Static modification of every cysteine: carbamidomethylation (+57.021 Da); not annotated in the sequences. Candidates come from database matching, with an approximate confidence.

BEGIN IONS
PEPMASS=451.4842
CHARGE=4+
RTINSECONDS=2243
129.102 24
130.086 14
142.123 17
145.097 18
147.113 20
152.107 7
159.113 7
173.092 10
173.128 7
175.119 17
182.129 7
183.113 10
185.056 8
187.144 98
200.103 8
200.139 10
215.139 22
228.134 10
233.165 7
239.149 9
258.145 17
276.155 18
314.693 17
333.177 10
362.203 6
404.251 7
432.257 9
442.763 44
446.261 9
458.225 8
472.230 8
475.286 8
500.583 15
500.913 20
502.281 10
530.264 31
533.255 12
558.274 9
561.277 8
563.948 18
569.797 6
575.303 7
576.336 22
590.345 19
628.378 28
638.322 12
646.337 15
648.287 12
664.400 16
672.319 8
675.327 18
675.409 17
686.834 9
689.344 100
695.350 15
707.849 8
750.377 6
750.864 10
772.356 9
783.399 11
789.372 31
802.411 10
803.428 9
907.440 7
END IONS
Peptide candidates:
1) LTAQNHQNLHIQEEK 0.99
Calculated monoisotopic mass: 1801.9071 Da; Intensity explained: 38%; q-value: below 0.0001; Organism: Mus musculus
Assigned peaks:
129.102,y1-H2O
130.086,y1-NH3
147.113,y1
187.144,a2
215.139,b2
258.145,y2-H2O
276.155,y2
333.177,b6^2+
530.264,y13^3+
533.255,y4
561.277,y9-NH3^2+
563.948,y14^3+
569.797,y9^2+
638.322,y10^2+
646.337,y5
686.834,y11-NH3^2+
695.350,y11^2+
750.377,y12-H2O^2+
750.864,y12-NH3^2+
783.399,y6
907.440,b8

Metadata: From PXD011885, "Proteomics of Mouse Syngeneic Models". The sample analysed here came from Mus musculus. Ten commonly used mouse syngeneic tumor models were characterised by proteomics, alongside genomics and transcriptomics, to compare them with human tumors for immuno-oncology model selection. Cells grown in vitro and tumors grown in immunocompetent strain-matched mice were split into membrane-enriched and soluble fractions. These runs are membrane fractions, one per model. Lysis in 100 mM sodium carbonate; 20,000 g pellet as membrane fraction solubilised in RIPA; FASP digestion with trypsin/LysC; nano-LC C18 EASY-Spray column on Q Exactive, label-free (LFQ). Sample conditions: strain: CT26; tumor type: colorectal cancer; extract: membrane-enriched fraction. Proteins were subjected to digestion with trypsin. Mass spectrometer: Q Exactive. Fragmentation method: HCD.